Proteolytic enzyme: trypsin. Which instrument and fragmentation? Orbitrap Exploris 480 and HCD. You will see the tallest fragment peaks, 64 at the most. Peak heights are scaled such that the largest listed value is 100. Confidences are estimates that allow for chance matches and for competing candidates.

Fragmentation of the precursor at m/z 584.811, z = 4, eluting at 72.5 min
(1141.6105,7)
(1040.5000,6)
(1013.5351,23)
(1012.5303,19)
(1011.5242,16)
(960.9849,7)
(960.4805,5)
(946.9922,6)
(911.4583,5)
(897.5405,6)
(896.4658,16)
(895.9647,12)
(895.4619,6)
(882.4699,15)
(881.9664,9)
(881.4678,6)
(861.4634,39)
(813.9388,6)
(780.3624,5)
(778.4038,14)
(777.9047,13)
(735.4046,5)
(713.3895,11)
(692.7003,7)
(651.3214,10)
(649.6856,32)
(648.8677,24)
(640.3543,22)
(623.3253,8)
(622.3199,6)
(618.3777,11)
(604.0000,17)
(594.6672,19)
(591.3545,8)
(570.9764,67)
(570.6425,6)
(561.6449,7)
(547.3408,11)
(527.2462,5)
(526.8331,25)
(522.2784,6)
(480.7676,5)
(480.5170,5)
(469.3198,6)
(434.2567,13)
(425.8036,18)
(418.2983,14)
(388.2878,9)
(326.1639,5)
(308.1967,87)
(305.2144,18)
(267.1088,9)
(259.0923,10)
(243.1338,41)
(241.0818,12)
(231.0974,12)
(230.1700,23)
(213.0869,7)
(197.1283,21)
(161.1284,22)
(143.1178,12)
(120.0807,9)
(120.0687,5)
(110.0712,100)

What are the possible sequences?
(+304.21)-LK(+304.21)SDEDEERVHEEL
Confidence in the match: 0.99

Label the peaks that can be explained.
Imm-H: 110.0712
b9 3+: 570.9764
y2-H2O: 243.1338
b11 3+: 649.6856
b4 2+: 526.8331
b6 2+: 648.8677
b6-NH3 2+: 640.3543
whole tag: 305.2144
b2 2+: 425.8036
b10 3+: 604.0000
b8 2+ isotope: 778.4038
b1: 418.2983
b8 2+: 777.9047
internal EE-CO: 231.0974
internal EE-H2O: 241.0818
b7 2+: 713.3895
internal EE: 259.0923
internal HE: 267.1088
b5 2+: 591.3545
b12 3+: 692.7003
y8: 1040.5000
internal ERVH: 522.2784
b3 2+: 469.3198
y4: 527.2462
y7: 911.4583

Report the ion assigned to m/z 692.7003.
m/z 692.7003 = b12 3+; the first 12 residues (LKSDEDEERVHE), charge 3+.

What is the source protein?
Peptidyl-prolyl cis-trans isomerase FKBP10 (FKBP10, Q96AY3), residues 569 to 582.